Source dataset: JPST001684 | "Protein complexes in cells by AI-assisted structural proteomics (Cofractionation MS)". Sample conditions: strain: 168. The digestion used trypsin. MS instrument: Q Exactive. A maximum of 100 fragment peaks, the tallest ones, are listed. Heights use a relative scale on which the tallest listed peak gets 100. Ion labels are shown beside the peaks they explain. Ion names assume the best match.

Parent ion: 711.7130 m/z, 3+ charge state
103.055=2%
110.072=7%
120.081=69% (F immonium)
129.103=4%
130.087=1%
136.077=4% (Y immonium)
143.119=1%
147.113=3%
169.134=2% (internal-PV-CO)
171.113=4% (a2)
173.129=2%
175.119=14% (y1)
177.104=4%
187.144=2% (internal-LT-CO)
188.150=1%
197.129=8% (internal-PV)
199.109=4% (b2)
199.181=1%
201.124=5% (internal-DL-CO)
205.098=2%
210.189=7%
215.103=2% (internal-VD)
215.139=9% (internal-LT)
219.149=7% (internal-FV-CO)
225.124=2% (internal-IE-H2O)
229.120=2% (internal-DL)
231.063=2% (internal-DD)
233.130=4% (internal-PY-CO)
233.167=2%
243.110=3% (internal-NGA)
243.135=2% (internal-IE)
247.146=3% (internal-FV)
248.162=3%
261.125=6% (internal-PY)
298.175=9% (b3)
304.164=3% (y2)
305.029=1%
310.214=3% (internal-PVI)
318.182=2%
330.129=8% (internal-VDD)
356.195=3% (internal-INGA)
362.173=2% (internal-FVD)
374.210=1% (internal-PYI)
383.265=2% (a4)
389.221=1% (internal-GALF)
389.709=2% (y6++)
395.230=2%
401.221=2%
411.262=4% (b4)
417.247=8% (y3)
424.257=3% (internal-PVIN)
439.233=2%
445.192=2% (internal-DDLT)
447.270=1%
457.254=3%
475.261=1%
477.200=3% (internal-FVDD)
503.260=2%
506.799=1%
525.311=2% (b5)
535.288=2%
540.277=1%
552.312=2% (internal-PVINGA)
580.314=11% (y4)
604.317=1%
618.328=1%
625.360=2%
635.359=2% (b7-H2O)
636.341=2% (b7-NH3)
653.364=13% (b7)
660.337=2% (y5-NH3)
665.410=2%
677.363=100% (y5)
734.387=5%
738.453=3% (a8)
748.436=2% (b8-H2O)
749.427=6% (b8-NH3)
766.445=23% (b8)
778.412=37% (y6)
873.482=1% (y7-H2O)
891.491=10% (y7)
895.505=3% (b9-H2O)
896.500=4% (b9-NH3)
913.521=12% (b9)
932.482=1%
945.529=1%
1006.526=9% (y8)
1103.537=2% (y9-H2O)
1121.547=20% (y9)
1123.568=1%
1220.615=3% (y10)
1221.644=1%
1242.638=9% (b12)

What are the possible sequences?
TPVINGALFVDDLTPYIER (99%)

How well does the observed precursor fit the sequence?
The calculated m/z equals 711.7124; accordingly, the error equals +0.8 ppm.

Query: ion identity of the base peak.
The m/z 677.363 peak is y5, meaning the last 5 residues (PYIER), charge 1+.

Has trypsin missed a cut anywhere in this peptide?
Zero.